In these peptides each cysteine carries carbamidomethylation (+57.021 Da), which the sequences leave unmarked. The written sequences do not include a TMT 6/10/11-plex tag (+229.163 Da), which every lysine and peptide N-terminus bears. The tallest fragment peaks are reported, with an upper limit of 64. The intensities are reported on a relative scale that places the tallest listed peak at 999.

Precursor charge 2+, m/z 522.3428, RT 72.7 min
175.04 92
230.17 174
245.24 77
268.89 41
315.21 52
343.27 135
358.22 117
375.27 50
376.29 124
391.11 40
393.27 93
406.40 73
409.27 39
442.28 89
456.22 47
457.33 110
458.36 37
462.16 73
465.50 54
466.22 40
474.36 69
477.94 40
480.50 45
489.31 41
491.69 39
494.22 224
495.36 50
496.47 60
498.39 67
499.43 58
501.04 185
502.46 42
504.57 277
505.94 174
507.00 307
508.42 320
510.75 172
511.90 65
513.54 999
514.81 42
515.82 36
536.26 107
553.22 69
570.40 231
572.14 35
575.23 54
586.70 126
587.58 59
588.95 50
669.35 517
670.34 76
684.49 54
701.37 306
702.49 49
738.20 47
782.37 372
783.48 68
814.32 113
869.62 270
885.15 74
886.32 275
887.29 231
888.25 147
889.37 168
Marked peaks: y1 = 175.04, a1 = 315.21, b1 = 343.27, y3-NH3 = 358.22, y3 = 375.27, y4-H2O = 456.22, b2 = 457.33, b2 iso1 = 458.36, y4 = 474.36, parent-H2O²⁺ = 513.54, b3 = 570.40, b4 = 669.35, b4 iso1 = 670.34, y6-NH3 = 684.49, y6 = 701.37, y6 iso1 = 702.49, b5 = 782.37, b5 iso1 = 783.48, b6 = 869.62
Proposed peptide: INLVLSR
Reliability: 0.99
Formula: C44[13C]4H87N12[15N]O12
Monoisotopic mass: 1042.6702 Da
Share of listed intensity explained: 44%
Order not fixed by the main ion series: none

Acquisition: Sampled organism(s): Homo sapiens. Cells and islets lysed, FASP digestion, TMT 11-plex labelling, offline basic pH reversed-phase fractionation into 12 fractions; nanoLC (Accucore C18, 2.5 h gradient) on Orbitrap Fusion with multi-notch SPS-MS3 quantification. Sample conditions: run type: fraction series; material: hiPSC-derived pancreatic endocrine cells and adult pancreatic islets (mixed in TMT pool); extract: basic pH reversed-phase peptide fraction. Proteins were cut into peptides with trypsin. For these measurements the instrument was Orbitrap Fusion and fragmentation was done by CID. MS2 resolution: low (0.5 m/z tolerance).